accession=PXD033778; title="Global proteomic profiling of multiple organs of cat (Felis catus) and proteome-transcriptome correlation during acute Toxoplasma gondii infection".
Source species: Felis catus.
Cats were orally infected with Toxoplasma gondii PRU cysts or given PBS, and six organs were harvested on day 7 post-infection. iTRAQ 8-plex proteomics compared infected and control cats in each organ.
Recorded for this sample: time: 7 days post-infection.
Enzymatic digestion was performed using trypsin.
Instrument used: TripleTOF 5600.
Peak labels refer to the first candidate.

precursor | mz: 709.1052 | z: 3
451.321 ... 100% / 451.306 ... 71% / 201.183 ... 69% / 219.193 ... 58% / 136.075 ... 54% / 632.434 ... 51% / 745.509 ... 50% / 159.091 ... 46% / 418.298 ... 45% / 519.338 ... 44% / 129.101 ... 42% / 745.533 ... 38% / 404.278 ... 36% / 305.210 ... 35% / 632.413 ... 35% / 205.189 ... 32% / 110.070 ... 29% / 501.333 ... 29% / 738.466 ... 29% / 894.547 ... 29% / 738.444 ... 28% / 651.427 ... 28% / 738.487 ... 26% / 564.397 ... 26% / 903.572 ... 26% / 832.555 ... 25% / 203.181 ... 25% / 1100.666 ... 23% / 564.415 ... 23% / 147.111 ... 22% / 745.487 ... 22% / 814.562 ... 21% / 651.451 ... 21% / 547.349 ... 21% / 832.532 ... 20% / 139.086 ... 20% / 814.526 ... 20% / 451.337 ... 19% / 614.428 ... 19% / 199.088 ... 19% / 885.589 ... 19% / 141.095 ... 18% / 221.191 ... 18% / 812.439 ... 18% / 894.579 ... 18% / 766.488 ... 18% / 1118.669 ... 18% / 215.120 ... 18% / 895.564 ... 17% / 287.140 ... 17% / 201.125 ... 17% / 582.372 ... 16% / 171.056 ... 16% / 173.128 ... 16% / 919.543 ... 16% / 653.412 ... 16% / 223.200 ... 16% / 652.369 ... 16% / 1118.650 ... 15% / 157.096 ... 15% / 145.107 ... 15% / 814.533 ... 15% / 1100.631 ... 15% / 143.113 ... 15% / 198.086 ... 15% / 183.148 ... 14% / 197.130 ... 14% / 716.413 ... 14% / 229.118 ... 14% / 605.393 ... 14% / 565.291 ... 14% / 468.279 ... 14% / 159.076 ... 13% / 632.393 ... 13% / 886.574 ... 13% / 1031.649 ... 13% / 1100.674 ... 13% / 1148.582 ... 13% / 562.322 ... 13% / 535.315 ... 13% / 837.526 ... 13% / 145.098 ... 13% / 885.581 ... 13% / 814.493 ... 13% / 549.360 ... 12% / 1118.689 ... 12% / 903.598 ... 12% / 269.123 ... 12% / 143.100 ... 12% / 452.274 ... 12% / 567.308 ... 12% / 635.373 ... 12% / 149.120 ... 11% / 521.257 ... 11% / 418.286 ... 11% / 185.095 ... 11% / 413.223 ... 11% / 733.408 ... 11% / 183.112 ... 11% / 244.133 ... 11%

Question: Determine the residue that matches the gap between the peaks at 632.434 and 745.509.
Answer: For a gap of 113.075, the match is leucine or isoleucine (L/I), with residue mass 113.084.

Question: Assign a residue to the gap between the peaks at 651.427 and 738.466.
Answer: A difference of 87.039 is observed; it matches serine (S), residue mass 87.032.

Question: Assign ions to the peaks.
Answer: y1 +K[+304.2054] = 451.321, y2 +L = 564.397, y3 +S = 651.427, y4 +S = 738.466, y5 +V = 837.526, y6 +G = 894.547, b1 +[+304.2054]-L = 418.298, b2 +T = 519.338, b3 +L = 632.434, b4 +L = 745.509, b5 +S = 832.555, b6 +A = 903.572, b7 +Q = 1031.649, b8 +S = 1118.669, y12-H2O++ = 738.444, b2-H2O = 501.333, b3-H2O = 614.428, b5-H2O = 814.533, b6-H2O = 885.581, b8-H2O = 1100.666, whole tag = 305.210

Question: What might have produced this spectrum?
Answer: [+304.2054]-LTLLSAQSLGVSSLK[+304.2054]
P(correct): 0.99

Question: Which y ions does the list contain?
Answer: y1, y2, y3, y4, y5 and y6.

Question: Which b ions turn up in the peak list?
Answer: b1, b2, b3, b4, b5, b6, b7 and b8.